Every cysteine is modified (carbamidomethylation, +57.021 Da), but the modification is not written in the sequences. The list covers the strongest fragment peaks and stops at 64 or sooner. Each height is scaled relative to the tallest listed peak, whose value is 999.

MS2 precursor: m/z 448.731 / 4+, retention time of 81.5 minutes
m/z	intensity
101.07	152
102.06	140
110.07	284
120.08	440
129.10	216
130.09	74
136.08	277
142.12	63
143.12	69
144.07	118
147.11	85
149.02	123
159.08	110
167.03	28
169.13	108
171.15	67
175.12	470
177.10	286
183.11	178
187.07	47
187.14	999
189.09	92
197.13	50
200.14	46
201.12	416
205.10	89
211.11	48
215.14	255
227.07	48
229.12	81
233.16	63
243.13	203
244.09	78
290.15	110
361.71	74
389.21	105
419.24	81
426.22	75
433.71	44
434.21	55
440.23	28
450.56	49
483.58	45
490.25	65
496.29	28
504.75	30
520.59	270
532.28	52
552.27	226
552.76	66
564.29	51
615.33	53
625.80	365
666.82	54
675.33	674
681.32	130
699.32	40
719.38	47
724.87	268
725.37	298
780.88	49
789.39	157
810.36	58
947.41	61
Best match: TLEVVFRHEEYVDR
Conf.: 0.99
Chemical formula: C80H122N22O25
Calculated monoisotopic mass: 1790.8951 Da
Cleavages seen: 12 of 13
Neutral mass: 1790.895 Da
Fragment annotation:
101.07	152	?
102.06	140	imm. E
110.07	284	imm. H
120.08	440	imm. F
129.10	216	?
130.09	74	?
136.08	277	imm. Y
142.12	63	?
143.12	69	?
144.07	118	?
147.11	85	?
149.02	123	?
159.08	110	?
167.03	28	?
169.13	108	?
171.15	67	?
175.12	470	y1
177.10	286	?
183.11	178	?
187.07	47	?
187.14	999	a2
189.09	92	?
197.13	50	b2-H2O
200.14	46	?
201.12	416	int. EV-CO
205.10	89	?
211.11	48	int. EV-H2O
215.14	255	b2
227.07	48	?
229.12	81	int. EV
233.16	63	?
243.13	203	int. LE
244.09	78	?
290.15	110	y2
361.71	74	?
389.21	105	y3
419.24	81	?
426.22	75	?
433.71	44	?
434.21	55	?
440.23	28	?
450.56	49	y10+++
483.58	45	y11+++
490.25	65	?
496.29	28	?
504.75	30	?
520.59	270	?
532.28	52	?
552.27	226	y4
552.76	66	?
564.29	51	y13+++
615.33	53	?
625.80	365	y9++
666.82	54	y10-NH3++
675.33	674	y10++
681.32	130	y5
699.32	40	?
719.38	47	?
724.87	268	y11++
725.37	298	y11++ isotope
780.88	49	y12-NH3++
789.39	157	y12++
810.36	58	y6
947.41	61	y7

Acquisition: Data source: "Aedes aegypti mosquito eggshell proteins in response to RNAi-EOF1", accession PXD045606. The sample under study is from Aedes aegypti aegypti. Eggshells enriched by Dounce homogenization and filtration, extracted in 6 M guanidine HCl, ethanol precipitated, run 1 cm into SDS-PAGE gel, in-gel trypsin/LysC digestion, Q Exactive Plus nanoESI LC-MS/MS. The sample: material: eggshell from mature ovarian follicles; extract: 6 M guanidine hydrochloride extraction, gel band; time: 4 days after blood meal. Proteolytic enzyme: trypsin. MS instrument: Q Exactive Plus.